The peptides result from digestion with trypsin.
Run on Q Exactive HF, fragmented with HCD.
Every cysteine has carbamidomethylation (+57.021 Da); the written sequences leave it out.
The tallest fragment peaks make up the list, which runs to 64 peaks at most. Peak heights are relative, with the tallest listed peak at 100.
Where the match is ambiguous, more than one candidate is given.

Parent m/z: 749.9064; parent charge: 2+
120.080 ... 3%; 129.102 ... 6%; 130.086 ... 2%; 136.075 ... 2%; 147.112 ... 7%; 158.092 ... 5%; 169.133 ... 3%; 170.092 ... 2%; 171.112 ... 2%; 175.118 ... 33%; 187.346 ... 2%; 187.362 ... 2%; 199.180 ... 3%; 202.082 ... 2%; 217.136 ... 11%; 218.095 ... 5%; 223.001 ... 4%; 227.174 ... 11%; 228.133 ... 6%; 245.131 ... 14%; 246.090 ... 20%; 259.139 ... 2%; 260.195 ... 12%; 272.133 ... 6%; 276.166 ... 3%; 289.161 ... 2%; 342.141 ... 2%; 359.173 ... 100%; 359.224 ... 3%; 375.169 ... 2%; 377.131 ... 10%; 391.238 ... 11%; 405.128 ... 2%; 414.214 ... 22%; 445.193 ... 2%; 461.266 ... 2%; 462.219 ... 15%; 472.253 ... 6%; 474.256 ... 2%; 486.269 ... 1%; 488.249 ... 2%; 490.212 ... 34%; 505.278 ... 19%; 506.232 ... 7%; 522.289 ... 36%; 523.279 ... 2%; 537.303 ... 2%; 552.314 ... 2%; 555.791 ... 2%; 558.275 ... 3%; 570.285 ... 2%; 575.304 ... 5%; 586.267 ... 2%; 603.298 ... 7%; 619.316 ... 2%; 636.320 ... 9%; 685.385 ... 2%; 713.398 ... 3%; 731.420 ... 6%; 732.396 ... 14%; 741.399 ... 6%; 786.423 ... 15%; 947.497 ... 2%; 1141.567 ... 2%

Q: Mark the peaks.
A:
m/z 175.12: y1 +R
m/z 276.17: y2 +T
m/z 552.31: y4 +YI
m/z 786.42: y6 +PH
m/z 522.29: y8^2 +TR
m/z 171.11: b2 +LG
m/z 228.13: b3 +G
m/z 713.40: b7
m/z 947.50: b9 +PH
m/z 474.26: b9^2
m/z 555.79: b10^2 +Y
m/z 158.09: y1-17
m/z 259.14: y2-17
m/z 1141.57: y9-17
m/z 741.40: precursor-17^2
m/z 414.21: internal HYI
m/z 486.27: internal LDTR
m/z 136.08: immonium Y

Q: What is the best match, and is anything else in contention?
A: LGGLDTRPHYITR
Confidence: 99%

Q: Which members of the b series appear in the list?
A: b2, b3, b7, b9 and b10.

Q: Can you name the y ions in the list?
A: y1, y2, y4, y6 and y8.

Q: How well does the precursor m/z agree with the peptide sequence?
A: Taking 749.9099 as the calculated m/z, the error equals -4.6 ppm.